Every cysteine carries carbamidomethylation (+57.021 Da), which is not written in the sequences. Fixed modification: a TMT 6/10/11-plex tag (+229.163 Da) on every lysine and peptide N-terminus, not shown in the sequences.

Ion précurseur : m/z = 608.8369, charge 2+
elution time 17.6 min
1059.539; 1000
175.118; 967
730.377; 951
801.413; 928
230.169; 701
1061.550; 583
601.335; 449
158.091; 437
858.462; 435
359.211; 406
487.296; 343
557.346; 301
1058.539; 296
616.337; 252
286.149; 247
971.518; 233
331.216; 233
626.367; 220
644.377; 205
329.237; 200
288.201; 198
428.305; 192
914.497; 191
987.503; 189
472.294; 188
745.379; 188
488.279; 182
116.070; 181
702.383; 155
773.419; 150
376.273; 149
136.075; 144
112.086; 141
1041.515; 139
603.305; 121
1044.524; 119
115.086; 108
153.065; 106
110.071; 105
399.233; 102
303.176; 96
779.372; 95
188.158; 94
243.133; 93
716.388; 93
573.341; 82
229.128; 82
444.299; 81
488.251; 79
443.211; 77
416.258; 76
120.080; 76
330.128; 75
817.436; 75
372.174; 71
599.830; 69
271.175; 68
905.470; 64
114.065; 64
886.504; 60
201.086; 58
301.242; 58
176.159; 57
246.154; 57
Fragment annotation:
y1	175.118
y2	246.154
y3	303.176
y4	416.258
y5	487.296
y6	616.337
y7	745.379
y8	858.462
b1	359.211
b2	472.294
b3	601.335
b4	730.377
b5	801.413
b6	914.497
b7	971.518
y1-NH3	158.091
y2-NH3	229.128
y3-NH3	286.149
y4-NH3	399.233
a1	331.216
a2	444.299
a3	573.341
a4	702.383
a5	773.419
a6	886.504
precursor-H2O^2+	599.830
internal-EA	201.086
internal-LE	243.133
internal-EEA	330.128
internal-LEE	372.174
internal-LEEA	443.211
Imm-R-NH3	112.086
tag ion	230.169
Top candidate: ELEEALGAR - near certain, 99%
Modifications: only the fixed ones
Elemental formula: C49[13C]4H90N13[15N]O18
Theoretical neutral mass: 1215.6662 Da
Precursor mass error: -5.7 ppm
Bonds covered: 8 of 8
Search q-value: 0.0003
Neutral mass: 1215.659 Da

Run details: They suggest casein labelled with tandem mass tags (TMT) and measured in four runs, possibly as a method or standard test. Protease used: trypsin. How were the ions fragmented? By HCD.